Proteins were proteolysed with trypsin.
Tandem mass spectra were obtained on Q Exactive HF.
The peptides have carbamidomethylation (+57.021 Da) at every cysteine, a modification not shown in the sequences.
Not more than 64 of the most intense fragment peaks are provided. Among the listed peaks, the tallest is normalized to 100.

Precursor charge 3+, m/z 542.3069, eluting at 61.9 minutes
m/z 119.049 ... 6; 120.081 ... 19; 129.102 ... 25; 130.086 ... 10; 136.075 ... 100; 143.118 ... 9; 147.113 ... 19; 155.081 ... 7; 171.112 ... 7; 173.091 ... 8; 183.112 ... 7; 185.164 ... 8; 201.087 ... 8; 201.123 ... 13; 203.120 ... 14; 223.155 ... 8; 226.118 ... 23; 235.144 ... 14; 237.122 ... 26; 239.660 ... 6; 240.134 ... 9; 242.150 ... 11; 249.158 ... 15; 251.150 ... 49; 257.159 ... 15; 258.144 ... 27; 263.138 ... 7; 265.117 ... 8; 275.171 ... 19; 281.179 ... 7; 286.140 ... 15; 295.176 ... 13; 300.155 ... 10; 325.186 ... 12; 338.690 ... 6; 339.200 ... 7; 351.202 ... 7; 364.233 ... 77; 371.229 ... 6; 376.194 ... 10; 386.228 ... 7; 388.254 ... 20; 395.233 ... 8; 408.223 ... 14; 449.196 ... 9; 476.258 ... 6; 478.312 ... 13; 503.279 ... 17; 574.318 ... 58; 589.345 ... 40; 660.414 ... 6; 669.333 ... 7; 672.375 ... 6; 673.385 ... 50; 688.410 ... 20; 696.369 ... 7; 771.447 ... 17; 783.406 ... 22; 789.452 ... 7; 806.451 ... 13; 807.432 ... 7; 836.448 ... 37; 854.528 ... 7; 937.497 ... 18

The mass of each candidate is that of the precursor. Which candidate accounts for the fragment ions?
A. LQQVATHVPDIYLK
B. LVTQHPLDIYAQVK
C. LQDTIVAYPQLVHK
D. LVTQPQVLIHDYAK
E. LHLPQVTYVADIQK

E; LHLPQVTYVADIQK. Matched b and y fragment ions: 2 for A, 5 for B, 2 for C, 1 for D and 15 for E.

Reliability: high, 99%
Annotated peaks:
mz,ion
129.102,y_1-H2O
130.086,y_1-NH3
136.075,immonium Y
143.118,VA-CO internal
147.113,y_1
171.112,VA internal
183.112,VT-H2O internal
201.123,VT internal
223.155,a_2
226.118,PQ internal
235.144,YV-CO internal
237.122,TY-CO internal
242.150,IQ internal
251.150,b_2
257.159,y_2-H2O
258.144,y_2-NH3
263.138,YV internal
265.117,TY internal
275.171,y_2
286.140,VAD internal
295.176,b_5^2
300.155,ADI internal
325.186,PQV internal
339.200,LPQ internal
364.233,b_3
371.229,y_3-NH3
386.228,b_7-H2O^2
388.254,y_3
395.233,b_7^2
476.258,HLPQ internal
503.279,y_4
574.318,y_5
589.345,b_5
660.414,a_6
673.385,y_6
688.410,b_6
771.447,b_7-H2O
789.452,b_7
836.448,y_7
937.497,y_8